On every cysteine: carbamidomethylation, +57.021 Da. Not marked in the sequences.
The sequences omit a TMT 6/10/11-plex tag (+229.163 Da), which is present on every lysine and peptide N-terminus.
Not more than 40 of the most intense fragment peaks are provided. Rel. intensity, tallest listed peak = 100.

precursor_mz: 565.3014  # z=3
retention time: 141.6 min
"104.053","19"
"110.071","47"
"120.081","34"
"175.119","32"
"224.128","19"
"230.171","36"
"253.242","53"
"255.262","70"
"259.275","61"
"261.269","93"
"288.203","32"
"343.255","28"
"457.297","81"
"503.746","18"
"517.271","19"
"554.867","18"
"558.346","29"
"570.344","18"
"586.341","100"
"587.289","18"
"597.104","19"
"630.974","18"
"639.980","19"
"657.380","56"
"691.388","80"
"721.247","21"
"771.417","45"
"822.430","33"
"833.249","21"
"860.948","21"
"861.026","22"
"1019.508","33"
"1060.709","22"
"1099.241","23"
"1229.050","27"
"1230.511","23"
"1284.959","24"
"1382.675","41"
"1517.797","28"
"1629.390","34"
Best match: LNEANTMQQFLR
Confidence: 99%
Competing matches: nothing close
Mods: only the fixed ones; Matched intensity: 44%; Backbone bonds with an ion: 9 of 11; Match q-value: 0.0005; Source protein: Spectrin alpha (MGAL_10B045158, A0A8B6D810); Organism: Mytilus galloprovincialis; Neutral mass: 1692.882 Da
Marked peaks: b3 586.341, b2 457.297, y5 691.388, b4 657.380, b5 771.417, tag ion 230.171, immonium F 120.081, y8-H2O 1019.508, y6 822.430, y1 175.119, y2 288.203, a3 558.346, b1 343.255, immonium M 104.053

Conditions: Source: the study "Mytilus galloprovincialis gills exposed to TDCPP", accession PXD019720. Sample from Mytilus galloprovincialis. Conditions of this sample: run type: fraction series; material: gills; mixed conditions: control, solvent control (acetone) and TDCPP 10 µg/L at 7 and 28 days; extract: high pH reversed-phase peptide fraction; fraction: fraction 6. Digestion of the proteins employed trypsin. Analysis was carried out on LTQ Orbitrap Elite.